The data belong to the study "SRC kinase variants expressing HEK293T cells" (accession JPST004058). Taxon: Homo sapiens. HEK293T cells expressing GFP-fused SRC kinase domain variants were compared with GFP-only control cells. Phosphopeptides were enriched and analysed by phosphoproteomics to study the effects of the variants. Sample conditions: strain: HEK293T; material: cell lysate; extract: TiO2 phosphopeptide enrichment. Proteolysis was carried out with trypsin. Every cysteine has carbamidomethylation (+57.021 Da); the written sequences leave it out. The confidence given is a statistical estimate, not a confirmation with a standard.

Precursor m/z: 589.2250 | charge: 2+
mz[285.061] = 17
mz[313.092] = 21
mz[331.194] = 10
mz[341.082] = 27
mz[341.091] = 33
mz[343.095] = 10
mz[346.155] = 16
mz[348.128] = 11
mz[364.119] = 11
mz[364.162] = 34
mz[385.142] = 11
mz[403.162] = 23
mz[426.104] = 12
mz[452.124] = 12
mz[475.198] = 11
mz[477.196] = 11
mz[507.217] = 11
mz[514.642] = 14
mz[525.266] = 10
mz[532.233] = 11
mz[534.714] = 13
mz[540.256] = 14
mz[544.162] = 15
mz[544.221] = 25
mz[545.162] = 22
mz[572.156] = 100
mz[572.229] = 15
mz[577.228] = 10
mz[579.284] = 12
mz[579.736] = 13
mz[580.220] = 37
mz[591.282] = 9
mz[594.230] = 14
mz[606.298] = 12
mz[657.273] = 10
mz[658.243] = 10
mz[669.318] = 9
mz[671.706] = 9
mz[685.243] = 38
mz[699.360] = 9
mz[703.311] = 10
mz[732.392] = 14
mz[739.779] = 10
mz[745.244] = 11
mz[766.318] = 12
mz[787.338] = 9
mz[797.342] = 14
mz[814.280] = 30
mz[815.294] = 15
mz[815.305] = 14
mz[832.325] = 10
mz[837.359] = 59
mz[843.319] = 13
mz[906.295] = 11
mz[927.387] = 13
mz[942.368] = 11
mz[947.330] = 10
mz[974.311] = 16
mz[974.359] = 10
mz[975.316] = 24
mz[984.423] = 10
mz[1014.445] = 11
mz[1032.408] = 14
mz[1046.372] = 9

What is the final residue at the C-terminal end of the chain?
Lysine (K).

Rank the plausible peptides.
PY[Phospho]ACLECGK - 0.99

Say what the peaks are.
a2 313.092, b2 341.091, y3-H2O 346.155, y3 364.162, int(CLE) 403.162, y4-H2O 475.198, a4 544.162, b4 572.156, p-H2O++ 580.220, y5 606.298, b5 685.243, y6 766.318, b6 814.280, y7 837.359, b7 974.311

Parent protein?
Zinc finger protein 787 (ZNF787, Q6DD87), residues 121 to 129.

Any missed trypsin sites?
No missed cleavages.

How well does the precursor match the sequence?
+0.8 ppm, based on a calculated m/z of 589.2245.

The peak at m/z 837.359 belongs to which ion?
Peak m/z 837.359 -> y7: the last 7 residues (ACLECGK), charge 1+.